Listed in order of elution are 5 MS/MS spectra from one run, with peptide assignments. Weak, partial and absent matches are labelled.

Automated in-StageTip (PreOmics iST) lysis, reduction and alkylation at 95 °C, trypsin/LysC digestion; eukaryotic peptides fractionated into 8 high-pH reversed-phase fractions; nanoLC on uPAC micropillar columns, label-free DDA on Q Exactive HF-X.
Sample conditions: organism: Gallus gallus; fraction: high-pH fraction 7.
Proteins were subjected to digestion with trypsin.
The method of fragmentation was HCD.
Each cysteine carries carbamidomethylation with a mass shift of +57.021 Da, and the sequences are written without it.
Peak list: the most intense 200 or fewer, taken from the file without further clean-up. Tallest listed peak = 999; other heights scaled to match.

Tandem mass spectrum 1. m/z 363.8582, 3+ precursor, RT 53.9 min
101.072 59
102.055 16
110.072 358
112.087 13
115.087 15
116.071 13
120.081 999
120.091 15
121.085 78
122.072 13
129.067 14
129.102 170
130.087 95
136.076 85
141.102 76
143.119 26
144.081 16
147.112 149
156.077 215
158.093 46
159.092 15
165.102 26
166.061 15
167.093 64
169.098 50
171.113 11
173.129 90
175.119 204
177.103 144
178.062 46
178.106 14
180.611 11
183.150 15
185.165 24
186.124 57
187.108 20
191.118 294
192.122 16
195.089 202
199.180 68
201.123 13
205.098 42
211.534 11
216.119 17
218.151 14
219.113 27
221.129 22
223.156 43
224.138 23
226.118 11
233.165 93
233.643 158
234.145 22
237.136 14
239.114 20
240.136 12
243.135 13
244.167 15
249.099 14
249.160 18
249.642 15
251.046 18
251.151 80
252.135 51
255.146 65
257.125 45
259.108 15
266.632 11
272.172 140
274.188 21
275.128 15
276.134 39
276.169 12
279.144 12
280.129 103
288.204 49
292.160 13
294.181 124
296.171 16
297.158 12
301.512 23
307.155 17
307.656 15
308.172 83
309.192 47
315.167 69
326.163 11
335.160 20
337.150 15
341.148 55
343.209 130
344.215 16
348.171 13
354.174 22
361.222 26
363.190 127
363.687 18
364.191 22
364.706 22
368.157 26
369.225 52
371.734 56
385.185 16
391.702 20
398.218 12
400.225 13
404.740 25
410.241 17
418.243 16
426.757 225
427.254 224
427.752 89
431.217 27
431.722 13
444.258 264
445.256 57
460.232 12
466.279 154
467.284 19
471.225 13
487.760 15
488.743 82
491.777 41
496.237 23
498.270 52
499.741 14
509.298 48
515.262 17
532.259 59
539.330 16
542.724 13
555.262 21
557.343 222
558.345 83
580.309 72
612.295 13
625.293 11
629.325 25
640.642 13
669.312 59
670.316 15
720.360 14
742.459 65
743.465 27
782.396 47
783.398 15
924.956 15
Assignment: LGHLHFQTH, 95%
PTMs: none; Elemental formula: C50H72N16O12; Error: +1.1 ppm; Backbone bonds with an ion: 8 of 8; From protein: Senataxin (SETX, A0A8V1AFJ7); Position in protein: 802-810; Order not fixed by the main ion series: none
Ions assigned:
120.081,immonium F
110.072,immonium H
156.077,y1+
308.172,b3+
488.743,y8++
121.085,immonium F isotope
101.072,immonium Q
669.312,y5+
532.259,y4+
782.396,y6+
257.125,y2+
143.119,a2+
368.157,y3-NH3+
391.702,y6++
239.114,y2-H2O+
335.160,y5++
307.155,y7+++
385.185,y3+
670.316,y5+ isotope
783.398,y6+ isotope
129.067,y2++
398.218,LHF internal
460.232,y7++
326.163,y8+++
266.632,y4++
171.113,b2+

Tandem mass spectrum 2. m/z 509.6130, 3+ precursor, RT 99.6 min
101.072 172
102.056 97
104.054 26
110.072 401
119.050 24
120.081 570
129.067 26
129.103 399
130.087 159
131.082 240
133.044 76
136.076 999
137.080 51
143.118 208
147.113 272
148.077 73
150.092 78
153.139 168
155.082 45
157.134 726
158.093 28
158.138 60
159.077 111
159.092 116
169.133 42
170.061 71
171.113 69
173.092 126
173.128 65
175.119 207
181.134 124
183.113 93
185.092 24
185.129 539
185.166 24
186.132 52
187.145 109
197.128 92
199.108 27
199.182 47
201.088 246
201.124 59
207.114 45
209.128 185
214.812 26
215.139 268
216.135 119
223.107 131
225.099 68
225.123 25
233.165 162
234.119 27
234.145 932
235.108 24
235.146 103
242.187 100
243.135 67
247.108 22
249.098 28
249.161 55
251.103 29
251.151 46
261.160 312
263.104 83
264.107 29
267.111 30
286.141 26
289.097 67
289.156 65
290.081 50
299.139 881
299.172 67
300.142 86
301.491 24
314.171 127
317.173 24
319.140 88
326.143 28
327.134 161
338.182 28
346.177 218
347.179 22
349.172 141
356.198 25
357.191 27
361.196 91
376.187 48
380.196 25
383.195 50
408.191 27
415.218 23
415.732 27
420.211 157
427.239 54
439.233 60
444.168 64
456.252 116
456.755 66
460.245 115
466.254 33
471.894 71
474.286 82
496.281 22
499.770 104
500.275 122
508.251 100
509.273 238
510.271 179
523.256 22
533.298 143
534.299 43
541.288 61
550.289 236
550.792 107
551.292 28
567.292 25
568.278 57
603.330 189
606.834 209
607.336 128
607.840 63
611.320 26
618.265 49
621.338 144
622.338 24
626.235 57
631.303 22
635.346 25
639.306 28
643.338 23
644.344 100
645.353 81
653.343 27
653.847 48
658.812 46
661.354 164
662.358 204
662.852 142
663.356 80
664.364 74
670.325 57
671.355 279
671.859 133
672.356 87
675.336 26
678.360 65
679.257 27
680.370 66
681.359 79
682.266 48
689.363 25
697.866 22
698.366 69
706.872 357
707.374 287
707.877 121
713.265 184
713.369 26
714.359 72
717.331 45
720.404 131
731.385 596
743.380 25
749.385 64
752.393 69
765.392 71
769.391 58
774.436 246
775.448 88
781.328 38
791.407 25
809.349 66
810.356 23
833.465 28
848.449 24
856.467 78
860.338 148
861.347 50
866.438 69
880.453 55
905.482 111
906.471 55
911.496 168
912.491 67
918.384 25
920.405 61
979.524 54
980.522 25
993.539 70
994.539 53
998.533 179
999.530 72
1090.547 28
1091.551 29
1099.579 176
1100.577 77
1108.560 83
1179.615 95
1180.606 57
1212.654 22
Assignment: IAELTSHLQLADSK at M+1, 99%
PTMs: none; Elemental formula: C66H112N18O23; Backbone bonds with an ion: 13 of 13; From protein: Protein phosphatase 1 regulatory subunit 21 (PPP1R21, Q5ZL12); Position in protein: 674-687; Order not fixed by the main ion series: none
Ions assigned:
234.145,y2+
157.134,a2+
185.129,b2+
110.072,immonium H
129.103,y1-H2O+
706.872,y13++
707.374,y13++ isotope
671.355,y12++
147.113,y1+
774.436,y7+
550.289,y10++
606.834,y11++
662.358,y6+ isotope
998.533,y9+
1099.579,y10+
101.072,immonium Q
911.496,y8+
661.354,y6+
130.087,y1-NH3+
420.211,y4+
533.298,y5+
349.172,y3+
671.859,y12++ isotope
607.336,y11++ isotope
314.171,b3+
500.275,y9++ isotope
707.877,y13++ 2nd isotope
216.135,y2-H2O+
456.252,y8++
550.792,y10++ isotope
499.770,y9++
235.146,y2+ isotope
644.344,y6-H2O+ isotope
102.056,immonium E
672.356,y12++ 2nd isotope
663.356,y6+ 2nd isotope
681.359,b13-H2O++
1100.577,y10+ isotope
999.530,y9+ isotope
993.539,b9+
698.366,y13-NH3++
752.393,b7+
912.491,y8+ isotope
456.755,y8++ isotope
607.840,y11++ 2nd isotope
541.288,y10-H2O++
158.138,a2+ isotope
439.233,LTSH internal
994.539,b9+ isotope
186.132,b2+ isotope
534.299,y5+ isotope
338.182,SHL internal
551.292,y10++ 2nd isotope
415.218,AELT internal
643.338,y6-H2O+
1212.654,y11+
697.866,y13-H2O++

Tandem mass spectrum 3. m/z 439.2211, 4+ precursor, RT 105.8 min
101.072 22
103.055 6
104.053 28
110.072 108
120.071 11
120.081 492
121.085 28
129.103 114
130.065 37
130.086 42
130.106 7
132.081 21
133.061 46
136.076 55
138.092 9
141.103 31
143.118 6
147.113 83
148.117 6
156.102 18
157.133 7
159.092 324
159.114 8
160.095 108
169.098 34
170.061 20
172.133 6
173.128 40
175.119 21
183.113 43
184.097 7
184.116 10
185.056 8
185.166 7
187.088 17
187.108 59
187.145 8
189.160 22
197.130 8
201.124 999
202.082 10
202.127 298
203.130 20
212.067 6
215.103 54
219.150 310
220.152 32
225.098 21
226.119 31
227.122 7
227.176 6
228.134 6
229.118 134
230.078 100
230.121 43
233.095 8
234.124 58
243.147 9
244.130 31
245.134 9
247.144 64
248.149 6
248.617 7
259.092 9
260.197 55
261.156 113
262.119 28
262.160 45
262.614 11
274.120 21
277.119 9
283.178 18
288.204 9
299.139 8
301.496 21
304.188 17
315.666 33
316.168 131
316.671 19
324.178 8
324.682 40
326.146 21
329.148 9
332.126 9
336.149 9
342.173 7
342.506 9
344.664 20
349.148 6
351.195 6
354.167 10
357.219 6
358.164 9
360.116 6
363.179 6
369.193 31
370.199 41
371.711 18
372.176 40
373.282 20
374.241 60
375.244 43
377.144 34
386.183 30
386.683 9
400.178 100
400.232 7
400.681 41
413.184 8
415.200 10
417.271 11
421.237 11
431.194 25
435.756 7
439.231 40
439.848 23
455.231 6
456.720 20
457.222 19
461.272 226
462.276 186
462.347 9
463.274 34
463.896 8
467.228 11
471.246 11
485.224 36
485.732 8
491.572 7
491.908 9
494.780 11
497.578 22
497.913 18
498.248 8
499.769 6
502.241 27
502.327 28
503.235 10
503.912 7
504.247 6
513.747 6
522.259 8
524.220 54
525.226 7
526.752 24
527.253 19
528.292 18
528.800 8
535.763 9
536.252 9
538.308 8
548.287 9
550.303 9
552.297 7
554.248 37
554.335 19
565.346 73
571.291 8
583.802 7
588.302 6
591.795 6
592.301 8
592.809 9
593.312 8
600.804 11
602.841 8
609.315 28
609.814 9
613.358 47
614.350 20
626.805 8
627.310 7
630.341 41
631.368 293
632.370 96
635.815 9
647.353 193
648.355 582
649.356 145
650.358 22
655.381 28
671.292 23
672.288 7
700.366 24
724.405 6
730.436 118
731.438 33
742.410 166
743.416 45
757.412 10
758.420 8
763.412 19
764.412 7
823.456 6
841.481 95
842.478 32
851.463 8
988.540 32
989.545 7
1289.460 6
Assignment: DRDHFQLGTLSHTLN, 70%
Ions assigned:
120.081,immonium F
229.118,y2-NH3+
110.072,immonium H
400.178,b6++
524.220,b4+
133.061,y1+
230.121,y2-NH3+ isotope
400.681,b6++ isotope
554.248,y5-NH3+
485.224,b8++
121.085,immonium F isotope
526.752,b9-H2O++
671.292,b5+
101.072,immonium Q
456.720,b7++
457.222,b7++ isotope
527.253,b9-H2O++ isotope
262.614,b4++
467.228,y4-NH3+
336.149,b5++
635.815,b11++
535.763,b9++
626.805,b11-H2O++
571.291,y5+
592.301,b10++
627.310,b11-H2O++ isotope
525.226,b4+ isotope
228.134,y2-H2O+

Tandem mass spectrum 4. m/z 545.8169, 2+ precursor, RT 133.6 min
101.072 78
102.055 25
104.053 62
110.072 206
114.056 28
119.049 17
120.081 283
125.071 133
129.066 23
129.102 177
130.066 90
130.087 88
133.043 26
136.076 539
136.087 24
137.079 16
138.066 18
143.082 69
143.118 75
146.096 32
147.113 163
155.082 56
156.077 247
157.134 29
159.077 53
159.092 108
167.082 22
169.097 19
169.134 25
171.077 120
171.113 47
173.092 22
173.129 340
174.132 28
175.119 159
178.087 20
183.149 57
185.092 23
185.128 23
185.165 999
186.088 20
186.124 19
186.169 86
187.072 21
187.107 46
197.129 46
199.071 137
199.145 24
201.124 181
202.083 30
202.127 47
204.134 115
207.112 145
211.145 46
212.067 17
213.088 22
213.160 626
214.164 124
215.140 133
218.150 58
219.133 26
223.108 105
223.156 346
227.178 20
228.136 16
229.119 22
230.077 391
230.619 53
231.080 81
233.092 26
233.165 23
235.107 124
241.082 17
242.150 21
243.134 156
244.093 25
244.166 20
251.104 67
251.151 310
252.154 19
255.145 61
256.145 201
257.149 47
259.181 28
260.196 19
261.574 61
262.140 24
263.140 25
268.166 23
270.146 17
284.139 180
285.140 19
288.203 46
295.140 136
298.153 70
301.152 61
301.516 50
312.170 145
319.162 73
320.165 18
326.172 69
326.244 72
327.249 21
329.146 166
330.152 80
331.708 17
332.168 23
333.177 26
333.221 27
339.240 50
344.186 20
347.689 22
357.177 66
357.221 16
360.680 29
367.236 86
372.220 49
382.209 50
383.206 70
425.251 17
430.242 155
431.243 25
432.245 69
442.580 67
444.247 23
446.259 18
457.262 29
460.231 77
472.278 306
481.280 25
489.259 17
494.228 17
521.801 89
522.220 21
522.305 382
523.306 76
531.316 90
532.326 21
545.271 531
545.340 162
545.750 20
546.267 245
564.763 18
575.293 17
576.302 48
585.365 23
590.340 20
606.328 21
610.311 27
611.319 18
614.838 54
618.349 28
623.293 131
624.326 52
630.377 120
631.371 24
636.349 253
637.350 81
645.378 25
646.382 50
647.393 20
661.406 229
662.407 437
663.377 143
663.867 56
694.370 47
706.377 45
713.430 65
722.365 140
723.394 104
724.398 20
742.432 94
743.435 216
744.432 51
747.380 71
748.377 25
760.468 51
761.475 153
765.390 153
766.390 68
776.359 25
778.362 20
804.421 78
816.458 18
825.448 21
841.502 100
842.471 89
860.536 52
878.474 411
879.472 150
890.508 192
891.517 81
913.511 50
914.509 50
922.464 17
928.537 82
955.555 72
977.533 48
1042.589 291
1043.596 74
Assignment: LVLENPLGVH, 99%
PTMs: none; Elemental formula: C50H83N13O14; Error: +0.9 ppm; Backbone bonds with an ion: 8 of 9; From protein: Terminal uridylyl transferase 4 (ZCCHC11, A0A8V1A0M0); Position in protein: 149-158; Order not fixed by the main ion series: L1-V2
Ions assigned:
185.165,a2+
213.160,b2+
878.474,y8+
522.305,y5+
636.349,y6+
156.077,y1+
110.072,immonium H
765.390,y7+
879.472,y8+ isotope
312.170,y3+
214.164,b2+ isotope
367.236,PLGV internal
186.169,a2+ isotope
637.350,y6+ isotope
523.306,y5+ isotope
326.244,b3+
747.380,y7-H2O+
766.390,y7+ isotope
357.177,LEN internal
255.145,y2+
382.209,NPLG internal
102.055,immonium E
748.377,y7-H2O+ isotope
268.166,PLG internal
327.249,b3+ isotope
138.066,y1-H2O+
425.251,y4+

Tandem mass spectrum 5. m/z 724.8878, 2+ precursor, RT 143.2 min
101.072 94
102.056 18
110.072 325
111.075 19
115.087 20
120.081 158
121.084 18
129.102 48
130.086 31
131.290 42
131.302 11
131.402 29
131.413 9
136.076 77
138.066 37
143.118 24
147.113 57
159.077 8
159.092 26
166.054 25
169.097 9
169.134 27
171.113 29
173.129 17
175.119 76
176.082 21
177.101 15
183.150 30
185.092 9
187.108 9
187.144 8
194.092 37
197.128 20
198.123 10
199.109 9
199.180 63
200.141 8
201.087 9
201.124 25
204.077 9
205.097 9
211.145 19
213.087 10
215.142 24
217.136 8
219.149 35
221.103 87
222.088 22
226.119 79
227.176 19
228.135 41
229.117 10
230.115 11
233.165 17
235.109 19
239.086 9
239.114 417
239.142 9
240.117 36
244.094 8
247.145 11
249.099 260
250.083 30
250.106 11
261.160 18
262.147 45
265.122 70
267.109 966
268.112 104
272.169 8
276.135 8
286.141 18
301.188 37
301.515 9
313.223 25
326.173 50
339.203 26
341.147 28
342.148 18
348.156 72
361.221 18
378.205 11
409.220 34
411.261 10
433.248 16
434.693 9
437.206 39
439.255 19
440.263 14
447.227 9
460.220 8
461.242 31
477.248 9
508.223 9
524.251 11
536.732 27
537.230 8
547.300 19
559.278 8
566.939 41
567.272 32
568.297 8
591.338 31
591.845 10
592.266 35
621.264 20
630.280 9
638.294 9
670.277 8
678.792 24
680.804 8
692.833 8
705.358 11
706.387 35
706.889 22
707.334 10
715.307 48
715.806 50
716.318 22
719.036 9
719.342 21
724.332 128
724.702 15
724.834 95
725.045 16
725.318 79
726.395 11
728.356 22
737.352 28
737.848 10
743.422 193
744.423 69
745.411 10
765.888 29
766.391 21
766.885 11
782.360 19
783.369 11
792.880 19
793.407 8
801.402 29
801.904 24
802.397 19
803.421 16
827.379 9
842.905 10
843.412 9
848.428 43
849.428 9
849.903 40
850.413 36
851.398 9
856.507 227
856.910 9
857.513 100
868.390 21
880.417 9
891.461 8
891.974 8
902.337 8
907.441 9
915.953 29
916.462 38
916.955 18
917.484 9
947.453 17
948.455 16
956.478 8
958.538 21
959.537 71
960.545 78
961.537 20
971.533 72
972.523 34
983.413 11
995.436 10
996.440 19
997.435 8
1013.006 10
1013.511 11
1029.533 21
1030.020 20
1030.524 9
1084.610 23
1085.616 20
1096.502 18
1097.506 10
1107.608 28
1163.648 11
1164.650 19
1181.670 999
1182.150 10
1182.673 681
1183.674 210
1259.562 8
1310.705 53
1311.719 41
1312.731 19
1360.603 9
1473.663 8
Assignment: HEPLDLPVWVSR at M+1, 99%
PTMs: none; Elemental formula: C67H102N18O18; Backbone bonds with an ion: 9 of 11; From protein: Alpha-N-acetylglucosaminidase (NAGLU, A0A8V0ZIF0); Position in protein: 471-482; Order not fixed by the main ion series: P7-V8, V10-S11
Ions assigned:
1181.670,y10+
267.109,b2+
1182.673,y10+ isotope
239.114,a2+
110.072,immonium H
249.099,b2-H2O+
856.507,y7+
1183.674,y10+ 2nd isotope
743.422,y6+
268.112,b2+ isotope
857.513,y7+ isotope
175.119,y1+
971.533,y8+
744.423,y6+ isotope
1310.705,y11+
326.173,PLD internal
1311.719,y11+ isotope
240.117,a2+ isotope
591.338,y10++
183.150,PL-CO internal
169.134,PV-CO internal
159.092,immonium W
201.124,LD-CO internal
1084.610,y9+
197.128,PV internal
1085.616,y9+ isotope
211.145,PL internal
1164.650,y10-NH3+
111.075,immonium H isotope
547.300,y4+
1312.731,y11+ 2nd isotope
439.255,PLDL internal
361.221,y3+
102.056,immonium E
705.358,b6+
591.845,y10++ isotope
229.117,LD internal
169.097,VS-H2O internal
477.248,b4+
187.108,VS internal